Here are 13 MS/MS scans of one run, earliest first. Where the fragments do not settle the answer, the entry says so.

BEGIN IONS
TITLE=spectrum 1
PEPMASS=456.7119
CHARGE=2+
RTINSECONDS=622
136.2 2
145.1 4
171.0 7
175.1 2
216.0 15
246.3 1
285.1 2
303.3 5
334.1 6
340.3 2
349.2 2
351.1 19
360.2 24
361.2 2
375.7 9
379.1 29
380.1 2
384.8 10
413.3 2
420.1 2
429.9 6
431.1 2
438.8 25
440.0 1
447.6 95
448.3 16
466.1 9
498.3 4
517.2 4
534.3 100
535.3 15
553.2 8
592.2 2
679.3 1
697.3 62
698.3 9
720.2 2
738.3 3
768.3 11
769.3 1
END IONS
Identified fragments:
| m/z | ion |
|---|---|
| 175.1 | y(1) |
| 303.3 | y(3) |
| 360.2 | y(4) |
| 534.3 | y(6) |
| 697.3 | y(7) |
| 349.2 | y(7)^2 |
| 768.3 | y(8) |
| 384.8 | y(8)^2 |
| 145.1 | b(2) |
| 216.0 | b(3) |
| 379.1 | b(4) |
| 466.1 | b(5) |
| 553.2 | b(6) |
| 738.3 | b(9) |
| 285.1 | y(3)-18 |
| 517.2 | y(6)-17 |
| 679.3 | y(7)-18 |
| 375.7 | y(8)-18^2 |
| 592.2 | b(7)-18 |
| 351.1 | a(4) |
| 447.6 | parent-18^2 |
| 136.2 | imm. Y |
| 380.1 | b(4)+i |
| 535.3 | y(6)+i |
| 698.3 | y(7)+i |
| 769.3 | y(8)+i |
Top hit: SGAYSSGGAR
How sure: 99%
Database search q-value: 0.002

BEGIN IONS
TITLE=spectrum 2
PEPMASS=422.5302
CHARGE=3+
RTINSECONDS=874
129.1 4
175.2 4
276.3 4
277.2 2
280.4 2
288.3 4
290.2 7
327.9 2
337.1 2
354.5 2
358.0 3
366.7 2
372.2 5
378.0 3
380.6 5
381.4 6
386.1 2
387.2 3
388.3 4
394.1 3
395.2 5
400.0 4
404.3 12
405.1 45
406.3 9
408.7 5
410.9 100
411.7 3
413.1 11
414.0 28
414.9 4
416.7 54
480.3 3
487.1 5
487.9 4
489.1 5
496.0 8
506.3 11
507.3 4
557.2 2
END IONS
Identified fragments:
| m/z | ion |
|---|---|
| 175.2 | y(1) |
| 290.2 | y(2) |
| 405.1 | y(3) |
| 506.3 | y(4) |
| 387.2 | y(3)-18 |
| 416.7 | parent-18^3 |
| 406.3 | y(3)+i |
| 507.3 | y(4)+i |
Top hit: FKPADNSTDDR
How sure: 99%
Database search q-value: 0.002
Cleavage: one end was not made by the enzyme

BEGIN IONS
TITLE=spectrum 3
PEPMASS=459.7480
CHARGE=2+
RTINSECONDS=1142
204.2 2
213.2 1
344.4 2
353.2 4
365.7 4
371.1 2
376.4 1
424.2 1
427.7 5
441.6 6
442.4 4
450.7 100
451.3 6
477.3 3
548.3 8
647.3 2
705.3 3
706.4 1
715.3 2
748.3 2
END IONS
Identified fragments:
| m/z | ion |
|---|---|
| 204.2 | y(2) |
| 477.3 | y(5) |
| 548.3 | y(6) |
| 647.3 | y(7) |
| 748.3 | y(8) |
| 365.7 | y(8)-18^2 |
| 353.2 | b(4)-18 |
| 450.7 | parent-18^2 |
Top hit: LGTVATGN(deam)GK
How sure: 95%
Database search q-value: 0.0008

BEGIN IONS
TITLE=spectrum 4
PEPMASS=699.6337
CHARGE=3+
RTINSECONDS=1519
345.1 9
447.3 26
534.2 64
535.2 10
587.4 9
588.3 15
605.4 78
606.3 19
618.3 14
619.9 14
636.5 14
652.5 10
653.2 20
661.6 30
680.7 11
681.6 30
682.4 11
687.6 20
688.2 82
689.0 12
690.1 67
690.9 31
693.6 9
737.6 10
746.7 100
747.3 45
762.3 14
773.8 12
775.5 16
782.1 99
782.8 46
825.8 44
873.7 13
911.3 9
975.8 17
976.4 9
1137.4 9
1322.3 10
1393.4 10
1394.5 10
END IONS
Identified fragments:
| m/z | ion |
|---|---|
| 447.3 | y(4) |
| 534.2 | y(5) |
| 605.4 | y(6) |
| 775.5 | y(8) |
| 345.1 | b(4) |
| 618.3 | b(7) |
| 1322.3 | b(14) |
| 661.6 | b(14)^2 |
| 746.7 | b(16)^2 |
| 782.8 | b(17)^2 |
| 825.8 | b(18)^2 |
| 911.3 | b(20)^2 |
| 975.8 | b(21)^2 |
| 587.4 | y(6)-18 |
| 588.3 | y(6)-17 or b(13)-18^2 |
| 693.6 | parent-18^3 |
| 535.2 | y(5)+i |
| 606.3 | y(6)+i |
Top hit: TGADN(deam)GTSTENSGEAVASNGEK
How sure: 80%
Runners-up: other (confidence 20%)

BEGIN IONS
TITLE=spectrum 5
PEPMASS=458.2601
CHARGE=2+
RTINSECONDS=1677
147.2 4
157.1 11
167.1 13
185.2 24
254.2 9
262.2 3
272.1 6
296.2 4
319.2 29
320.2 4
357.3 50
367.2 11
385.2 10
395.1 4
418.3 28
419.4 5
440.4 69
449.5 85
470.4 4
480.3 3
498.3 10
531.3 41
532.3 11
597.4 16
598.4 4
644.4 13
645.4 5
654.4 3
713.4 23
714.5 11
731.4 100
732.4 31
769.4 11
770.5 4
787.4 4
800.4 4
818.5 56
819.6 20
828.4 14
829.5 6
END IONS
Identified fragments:
| m/z | ion |
|---|---|
| 147.2 | y(1) |
| 262.2 | y(2) |
| 319.2 | y(3) |
| 418.3 | y(4) |
| 531.3 | y(5) |
| 644.4 | y(6) |
| 731.4 | y(7) |
| 818.5 | y(8) |
| 185.2 | b(2) |
| 272.1 | b(3) |
| 385.2 | b(4) |
| 498.3 | b(5) |
| 597.4 | b(6) |
| 654.4 | b(7) |
| 769.4 | b(8) |
| 713.4 | y(7)-18 |
| 800.4 | y(8)-18 |
| 167.1 | b(2)-18 |
| 254.2 | b(3)-18 |
| 367.2 | b(4)-18 |
| 480.3 | b(5)-18 |
| 157.1 | a(2) |
| 470.4 | a(5) |
| 449.5 | parent-18^2 |
| 419.4 | y(4)+i |
| 532.3 | y(5)+i |
| 598.4 | b(6)+i |
| 645.4 | y(6)+i |
| 714.5 | y(7)-18+i |
| 732.4 | y(7)+i |
| 770.5 | b(8)+i |
| 819.6 | y(8)+i |
Top hit: PSSIIVGDK
How sure: 99%
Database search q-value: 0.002

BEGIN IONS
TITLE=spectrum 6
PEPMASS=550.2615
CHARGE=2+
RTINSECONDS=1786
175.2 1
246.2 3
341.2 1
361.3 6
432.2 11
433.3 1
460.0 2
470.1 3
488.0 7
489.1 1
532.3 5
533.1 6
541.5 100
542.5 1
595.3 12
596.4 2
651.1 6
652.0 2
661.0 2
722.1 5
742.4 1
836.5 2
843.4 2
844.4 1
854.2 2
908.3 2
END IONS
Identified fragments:
| m/z | ion |
|---|---|
| 175.2 | y(1) |
| 246.2 | y(2) |
| 361.3 | y(3) |
| 432.2 | y(4) |
| 595.3 | y(5) |
| 843.4 | y(7) |
| 341.2 | b(3)-17 |
| 541.5 | parent-18^2 |
| 433.3 | y(4)+i |
| 596.4 | y(5)+i |
| 844.4 | y(7)+i |
Top hit: QQTFYAN(deam)AR
How sure: 99%
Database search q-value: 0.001

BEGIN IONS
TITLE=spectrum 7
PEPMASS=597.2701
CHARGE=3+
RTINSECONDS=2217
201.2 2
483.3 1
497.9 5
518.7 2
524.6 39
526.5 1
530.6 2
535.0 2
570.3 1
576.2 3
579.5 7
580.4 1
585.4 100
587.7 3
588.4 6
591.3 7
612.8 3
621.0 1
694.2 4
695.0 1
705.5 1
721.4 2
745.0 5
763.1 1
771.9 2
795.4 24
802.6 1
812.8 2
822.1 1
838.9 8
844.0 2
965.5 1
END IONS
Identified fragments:
| m/z | ion |
|---|---|
| 497.9 | y(8)^2 |
| 612.8 | y(10)^2 |
| 694.2 | y(11)^2 |
| 745.0 | y(12)^2 |
| 795.4 | y(13)^2 |
| 838.9 | y(14)^2 |
| 524.6 | b(9)-18^2 or y(13)-18^3 |
| 591.3 | parent-18^3 |
Top hit: ISTTYN(deam)DNRFEDGEK
How sure: 95%
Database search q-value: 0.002

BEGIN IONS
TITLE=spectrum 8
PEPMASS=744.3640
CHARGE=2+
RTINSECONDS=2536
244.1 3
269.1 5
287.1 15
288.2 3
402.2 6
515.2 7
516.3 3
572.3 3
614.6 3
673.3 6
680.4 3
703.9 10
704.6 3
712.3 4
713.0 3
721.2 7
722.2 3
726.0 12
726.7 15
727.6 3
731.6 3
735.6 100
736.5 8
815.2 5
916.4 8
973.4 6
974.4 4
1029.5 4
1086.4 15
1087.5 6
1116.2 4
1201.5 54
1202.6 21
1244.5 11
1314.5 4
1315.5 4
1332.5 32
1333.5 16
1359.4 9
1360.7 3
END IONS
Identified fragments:
| m/z | ion |
|---|---|
| 287.1 | y(2) |
| 402.2 | y(3) |
| 815.2 | y(7) |
| 916.4 | y(8) |
| 1029.5 | y(9) |
| 1244.5 | y(12) |
| 1359.4 | y(13) |
| 680.4 | y(13)^2 |
| 244.1 | b(2) |
| 572.3 | b(6) |
| 673.3 | b(7) |
| 973.4 | b(10) |
| 1086.4 | b(11) |
| 1201.5 | b(12) |
| 1332.5 | b(13) |
| 269.1 | y(2)-18 |
| 1314.5 | b(13)-18 |
| 1315.5 | b(13)-17 |
| 735.6 | parent-18^2 |
| 974.4 | b(10)+i |
| 1087.5 | b(11)+i |
| 1202.6 | b(12)+i |
| 1333.5 | b(13)+i |
Top hit: KDGGTLTSNVIDMH
How sure: 99%
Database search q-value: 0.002
Cleavage: one end was not made by the enzyme

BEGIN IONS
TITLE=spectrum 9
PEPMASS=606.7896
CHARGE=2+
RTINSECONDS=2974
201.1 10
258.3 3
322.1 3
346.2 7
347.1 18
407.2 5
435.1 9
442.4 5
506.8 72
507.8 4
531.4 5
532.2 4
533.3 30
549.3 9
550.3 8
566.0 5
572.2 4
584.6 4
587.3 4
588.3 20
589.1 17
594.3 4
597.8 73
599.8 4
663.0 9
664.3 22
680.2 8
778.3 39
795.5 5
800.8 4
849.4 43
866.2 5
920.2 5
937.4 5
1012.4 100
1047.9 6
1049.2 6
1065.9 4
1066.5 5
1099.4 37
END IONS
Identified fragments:
| m/z | ion |
|---|---|
| 347.1 | y(3) |
| 533.3 | y(4) |
| 664.3 | y(5) |
| 778.3 | y(6) |
| 849.4 | y(7) |
| 1012.4 | y(8) |
| 506.8 | y(8)^2 |
| 1099.4 | y(9) |
| 201.1 | b(2) |
| 435.1 | b(4) |
| 549.3 | b(5) |
| 680.2 | b(6) |
| 866.2 | b(7) |
| 937.4 | b(8) |
| 1066.5 | b(9) |
| 258.3 | y(2)-18 |
| 346.2 | b(3)-18 |
| 531.4 | b(5)-18 |
| 407.2 | a(4) |
| 597.8 | parent-18^2 |
Top hit: ISYANMWAEK
How sure: 99%
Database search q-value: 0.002
Cleavage: one end was not made by the enzyme

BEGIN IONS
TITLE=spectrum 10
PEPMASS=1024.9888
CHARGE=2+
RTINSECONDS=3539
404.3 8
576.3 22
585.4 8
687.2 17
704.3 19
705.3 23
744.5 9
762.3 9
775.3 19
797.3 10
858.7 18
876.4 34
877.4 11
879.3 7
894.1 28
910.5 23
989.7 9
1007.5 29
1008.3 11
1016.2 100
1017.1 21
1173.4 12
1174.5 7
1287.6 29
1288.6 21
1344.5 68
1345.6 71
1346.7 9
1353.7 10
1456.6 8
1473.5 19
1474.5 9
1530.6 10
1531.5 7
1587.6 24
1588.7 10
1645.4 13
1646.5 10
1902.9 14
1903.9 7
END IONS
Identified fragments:
| m/z | ion |
|---|---|
| 404.3 | y(4) |
| 576.3 | y(6) |
| 704.3 | y(7) |
| 775.3 | y(8) |
| 876.4 | y(9) |
| 1287.6 | y(13) |
| 1344.5 | y(14) |
| 1587.6 | y(16) |
| 858.7 | y(17)^2 |
| 894.1 | y(18)^2 |
| 705.3 | b(6) |
| 762.3 | b(7) |
| 1173.4 | b(11) |
| 1345.6 | b(13) |
| 1473.5 | b(14) |
| 1902.9 | b(19) |
| 1456.6 | b(14)-17 |
| 687.2 | b(6)-18 or y(7)-17 |
| 1530.6 | b(15) or y(15) |
| 1016.2 | parent-18^2 |
| 877.4 | y(9)+i |
| 1174.5 | b(11)+i |
| 1288.6 | y(13)+i |
| 1346.7 | b(13)+i |
| 1474.5 | b(14)+i |
| 1588.7 | y(16)+i |
| 1903.9 | b(19)+i |
Top hit: FN(deam)AQGWGPSNLTAQGDSAVK
How sure: 80%
Runners-up: FNAQ(deam)GWGPSNLTAQGDSAVK (confidence 10%)
The peaks do not settle the modification site.

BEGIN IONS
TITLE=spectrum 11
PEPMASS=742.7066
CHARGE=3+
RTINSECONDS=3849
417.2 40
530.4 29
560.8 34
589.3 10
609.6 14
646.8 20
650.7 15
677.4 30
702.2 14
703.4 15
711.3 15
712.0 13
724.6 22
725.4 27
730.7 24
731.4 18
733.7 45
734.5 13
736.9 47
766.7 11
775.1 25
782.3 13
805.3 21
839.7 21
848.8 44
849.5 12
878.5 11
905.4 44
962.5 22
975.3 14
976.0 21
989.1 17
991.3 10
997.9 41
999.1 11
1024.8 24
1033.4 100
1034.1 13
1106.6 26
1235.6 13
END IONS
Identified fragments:
| m/z | ion |
|---|---|
| 991.3 | y(10) |
| 560.8 | y(11)^2 |
| 589.3 | y(12)^2 |
| 782.3 | y(16)^2 |
| 1106.6 | b(11) |
| 1235.6 | b(12) |
| 609.6 | b(12)-18^2 |
| 646.8 | y(13)^2 or b(13)^2 |
| 703.4 | y(14)^2 or b(14)^2 |
| 736.9 | parent-18^3 |
Top hit: LPSFFATGLN(deam)GEGISSSDLNAK
How sure: 50%
Runners-up: other (confidence 50%)

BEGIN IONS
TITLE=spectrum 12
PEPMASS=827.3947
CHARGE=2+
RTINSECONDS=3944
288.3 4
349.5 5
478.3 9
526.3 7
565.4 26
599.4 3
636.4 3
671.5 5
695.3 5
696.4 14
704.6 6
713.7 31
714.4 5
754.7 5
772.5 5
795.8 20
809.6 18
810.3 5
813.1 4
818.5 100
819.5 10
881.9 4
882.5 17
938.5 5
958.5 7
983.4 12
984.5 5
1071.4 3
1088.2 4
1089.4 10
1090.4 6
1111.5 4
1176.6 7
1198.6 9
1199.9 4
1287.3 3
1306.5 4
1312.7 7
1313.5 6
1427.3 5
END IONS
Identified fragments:
| m/z | ion |
|---|---|
| 478.3 | y(4) |
| 565.4 | y(5) |
| 696.4 | y(6) |
| 882.5 | y(7) |
| 983.4 | y(8) |
| 1111.5 | y(9) |
| 1198.6 | y(10) |
| 1312.7 | y(11) |
| 713.7 | y(12)^2 |
| 671.5 | b(6) |
| 772.5 | b(7) |
| 958.5 | b(8) |
| 1176.6 | b(10) |
| 526.3 | b(5)-17 |
| 818.5 | parent-18^2 |
| 984.5 | y(8)+i |
| 1313.5 | y(11)+i |
Top hit: N(deam)IINSQTWMSETTK
How sure: 65%
Runners-up: NIIN(deam)SQTWMSETTK (confidence 35%)
The peaks do not settle the modification site.

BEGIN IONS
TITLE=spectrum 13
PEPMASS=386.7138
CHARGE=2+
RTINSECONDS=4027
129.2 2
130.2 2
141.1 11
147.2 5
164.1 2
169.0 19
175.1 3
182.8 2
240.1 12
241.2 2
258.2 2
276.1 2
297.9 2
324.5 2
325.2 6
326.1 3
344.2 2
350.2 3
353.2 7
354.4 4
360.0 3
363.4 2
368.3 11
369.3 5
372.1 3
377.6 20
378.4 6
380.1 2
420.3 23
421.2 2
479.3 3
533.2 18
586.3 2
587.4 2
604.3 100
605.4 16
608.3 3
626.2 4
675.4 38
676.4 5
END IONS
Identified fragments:
| m/z | ion |
|---|---|
| 147.2 | y(1) |
| 420.3 | y(4) |
| 533.2 | y(5) |
| 604.3 | y(6) |
| 675.4 | y(7) |
| 169.0 | b(2) |
| 240.1 | b(3) |
| 353.2 | b(4) |
| 626.2 | b(7) |
| 129.2 | y(1)-18 |
| 479.3 | b(6)-18 |
| 608.3 | b(7)-18 |
| 141.1 | a(2) |
| 325.2 | a(4) |
| 377.6 | parent-18^2 |
| 421.2 | y(4)+i |
| 605.4 | y(6)+i |
| 676.4 | y(7)+i |
Top hit: PAALGSEK
How sure: 99%
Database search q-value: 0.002
Cleavage: one end was not made by the enzyme

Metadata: The sample: medium: YCFA medium. Proteins were digested with trypsin. The spectra were recorded with CID fragmentation. Low-resolution MS/MS; allow 0.5 m/z on fragment masses.